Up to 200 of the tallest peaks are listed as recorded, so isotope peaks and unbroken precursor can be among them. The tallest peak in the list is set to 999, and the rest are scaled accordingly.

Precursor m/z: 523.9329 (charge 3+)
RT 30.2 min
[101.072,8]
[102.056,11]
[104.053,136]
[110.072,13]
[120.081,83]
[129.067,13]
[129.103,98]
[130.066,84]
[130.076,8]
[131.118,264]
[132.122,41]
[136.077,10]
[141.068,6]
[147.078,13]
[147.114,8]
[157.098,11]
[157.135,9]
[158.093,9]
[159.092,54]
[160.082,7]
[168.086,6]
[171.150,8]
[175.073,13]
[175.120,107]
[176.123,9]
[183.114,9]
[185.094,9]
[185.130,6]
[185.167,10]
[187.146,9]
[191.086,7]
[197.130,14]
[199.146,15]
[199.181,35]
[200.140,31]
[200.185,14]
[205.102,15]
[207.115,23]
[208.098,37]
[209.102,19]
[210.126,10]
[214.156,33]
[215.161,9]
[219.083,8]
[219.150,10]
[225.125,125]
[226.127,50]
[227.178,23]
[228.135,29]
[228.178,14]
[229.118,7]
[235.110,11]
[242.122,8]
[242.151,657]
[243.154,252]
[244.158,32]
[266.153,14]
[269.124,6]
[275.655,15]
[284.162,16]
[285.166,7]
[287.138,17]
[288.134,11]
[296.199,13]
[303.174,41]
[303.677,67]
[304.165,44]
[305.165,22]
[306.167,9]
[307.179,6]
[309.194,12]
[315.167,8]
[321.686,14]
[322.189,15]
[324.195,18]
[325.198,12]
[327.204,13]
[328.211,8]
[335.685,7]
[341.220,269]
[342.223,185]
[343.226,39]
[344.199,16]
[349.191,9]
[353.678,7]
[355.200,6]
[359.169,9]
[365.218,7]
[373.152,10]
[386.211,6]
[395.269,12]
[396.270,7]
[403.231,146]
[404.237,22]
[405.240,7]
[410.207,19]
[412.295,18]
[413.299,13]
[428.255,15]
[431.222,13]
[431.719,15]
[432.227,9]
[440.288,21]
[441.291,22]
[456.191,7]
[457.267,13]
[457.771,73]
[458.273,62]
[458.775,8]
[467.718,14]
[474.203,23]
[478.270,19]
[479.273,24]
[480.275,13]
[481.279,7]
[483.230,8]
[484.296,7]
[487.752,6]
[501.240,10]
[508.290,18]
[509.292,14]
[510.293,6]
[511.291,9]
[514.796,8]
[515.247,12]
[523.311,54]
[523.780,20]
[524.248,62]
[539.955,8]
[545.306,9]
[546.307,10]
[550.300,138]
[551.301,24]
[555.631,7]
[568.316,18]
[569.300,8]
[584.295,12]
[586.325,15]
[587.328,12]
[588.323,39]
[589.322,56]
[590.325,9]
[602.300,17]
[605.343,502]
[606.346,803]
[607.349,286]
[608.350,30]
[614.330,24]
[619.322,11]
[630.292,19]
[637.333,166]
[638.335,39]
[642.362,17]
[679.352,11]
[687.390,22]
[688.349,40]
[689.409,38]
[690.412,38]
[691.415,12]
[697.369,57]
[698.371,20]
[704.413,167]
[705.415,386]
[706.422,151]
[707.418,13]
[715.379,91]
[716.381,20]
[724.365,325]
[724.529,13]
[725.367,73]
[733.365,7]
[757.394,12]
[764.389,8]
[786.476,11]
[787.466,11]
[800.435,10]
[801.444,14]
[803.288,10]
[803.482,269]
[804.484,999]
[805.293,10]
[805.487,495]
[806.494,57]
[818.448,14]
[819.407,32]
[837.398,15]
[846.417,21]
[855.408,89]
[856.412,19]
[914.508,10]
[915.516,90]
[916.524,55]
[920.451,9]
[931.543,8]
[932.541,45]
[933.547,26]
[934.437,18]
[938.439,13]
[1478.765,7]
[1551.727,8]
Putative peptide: LKADWTMSSFVER - 0.99
Intensity explained: 18%
Bond coverage: 9 of 12
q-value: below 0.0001
Taxon: Nitratidesulfovibrio vulgaris
Measured neutral mass: 1568.777 Da
Stretches of unproven order: L1-D4
Ions assigned: immonium E (102.06), immonium M (104.05), immonium F (120.08), y1-NH3 (158.09), immonium W (159.09), y1 (175.12), y1 M+1 (176.12), y4^2+ (275.66), y2-NH3 (287.14), b3-NH3 (296.20), y2 (304.17), int. KAD (315.17), b6-H2O^2+ (349.19), y6-H2O^2+ (353.68), int. ADW (373.15), y3 (403.23), y3 M+1 (404.24), y3 M+2 (405.24), b4 (428.26), int. ADWT (474.20), y4 (550.30), y4 M+1 (551.30), b5 (614.33), y5-H2O (619.32), y5 (637.33), y5 M+1 (638.34), a6 (687.39), b6-H2O (697.37), b6-H2O M+1 (698.37), b6 (715.38), b6 M+1 (716.38), y6 (724.37), y6 M+1 (725.37), y7-H2O (837.40), b7 (846.42), y7 (855.41), y7 M+1 (856.41), y8-H2O (938.44)
Likely interfering peptide: LQVVPSVFR/2 at m/z 522.82, with b2 (242.15), y2 (322.19), b3 (341.22), b4 (440.29), y4 (508.29), y5 (605.34), y6 (704.41), y7 (803.48), y8 (931.54)

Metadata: Organisms in this study: Nitratidesulfovibrio vulgaris str. Hildenborough and Methanococcus maripaludis S2. Recorded for this sample: material: whole cells; medium: CCMA medium, anaerobic, 37 °C; time: stationary phase. Digestion protease: trypsin. Which instrument and fragmentation? Orbitrap Exploris 480 and HCD.